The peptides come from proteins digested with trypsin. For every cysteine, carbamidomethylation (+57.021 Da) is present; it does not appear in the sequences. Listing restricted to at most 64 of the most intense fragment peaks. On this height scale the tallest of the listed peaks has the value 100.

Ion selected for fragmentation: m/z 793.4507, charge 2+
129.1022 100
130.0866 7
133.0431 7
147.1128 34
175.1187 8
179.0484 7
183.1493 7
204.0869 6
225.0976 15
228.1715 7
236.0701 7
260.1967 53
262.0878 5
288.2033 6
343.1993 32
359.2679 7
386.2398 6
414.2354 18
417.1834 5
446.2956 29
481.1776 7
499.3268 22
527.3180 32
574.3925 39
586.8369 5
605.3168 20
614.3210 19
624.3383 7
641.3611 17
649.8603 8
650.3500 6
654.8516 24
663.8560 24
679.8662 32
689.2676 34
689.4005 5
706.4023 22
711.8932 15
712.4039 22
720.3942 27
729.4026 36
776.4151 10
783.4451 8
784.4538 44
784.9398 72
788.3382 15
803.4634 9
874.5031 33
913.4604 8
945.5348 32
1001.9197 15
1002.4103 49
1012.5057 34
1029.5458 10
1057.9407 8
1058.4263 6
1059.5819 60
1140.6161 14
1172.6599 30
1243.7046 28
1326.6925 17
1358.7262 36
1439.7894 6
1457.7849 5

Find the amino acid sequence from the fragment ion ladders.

Precursor m/z = 793.4507, charge = 2+, neutral mass = 1584.887 Da.

y series from the C-terminal end, starting value H2O + H+ (19.018):
y1 147.1128: +128.0950 = K
y2 260.1967: +113.0839 = L/I
y3 359.2679: +99.0712 = V
y4 446.2956: +87.0277 = S
y5 574.3925: +128.0969 = K
y7 803.4634: +229.0709 = perhaps D + N (order unknown)
y8 874.5031: +71.0397 = A
y9 945.5348: +71.0317 = A
y10 1059.5819: +114.0471 = N
y11 1172.6599: +113.0780 = L/I
y12 1243.7046: +71.0447 = A
y13 1358.7262: +115.0216 = D
y14 1457.7849: +99.0587 = V
Whole peptide (MH+) minus the last y ion: 128.11 = K

We read the b series from the N-terminus, starting from a proton (1.007):
b2 228.1715: +227.1642 = perhaps K + V (order unknown)
b3 343.1993: +115.0278 = D
b4 414.2354: +71.0361 = A
b5 527.3180: +113.0826 = L/I
b6 641.3611: +114.0431 = N
b7 712.4039: +71.0428 = A
b8 783.4451: +71.0412 = A
b10 1012.5057: +229.0606 = perhaps D + N (order unknown)
b11 1140.6161: +128.1104 = K
b 1439.7894: +299.1733 = perhaps L/I + W (order unknown)
End of the b ladder to MH+ - H2O: 128.09 = K

Together the steps give KVDALNAA<229.0606>KSVLK, with each open stretch written as its mass. L = Leu or Ile.

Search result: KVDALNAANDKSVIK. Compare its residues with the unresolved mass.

ND weighs 229.070, for the gap of 229.0606.
Total: 1584.884 Da calculated, 1584.887 Da from the precursor.

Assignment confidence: near certain
Labelled peaks:
129.1022  y(1)-H2O
130.0866  y(1)-NH3
147.1128  y(1)
228.1715  b(2)
260.1967  y(2)
343.1993  b(3)
359.2679  y(3)
386.2398  a(4)
414.2354  b(4)
446.2956  y(4)
499.3268  a(5)
527.3180  b(5)
574.3925  y(5)
586.8369  y(11)++
605.3168  b(12)-H2O++
614.3210  b(12)++
624.3383  b(6)-NH3
641.3611  b(6)
654.8516  b(13)-H2O++
663.8560  b(13)++
679.8662  y(13)++
711.8932  b(14)-NH3++
712.4039  b(7)
720.3942  b(14)++
729.4026  y(14)++
783.4451  b(8)
784.4538  p-H2O++
784.9398  p-NH3++
803.4634  y(7)
874.5031  y(8)
945.5348  y(9)
1012.5057  b(10)
1059.5819  y(10)
1140.6161  b(11)
1172.6599  y(11)
1243.7046  y(12)
1326.6925  b(13)
1358.7262  y(13)
1439.7894  b(14)
1457.7849  y(14)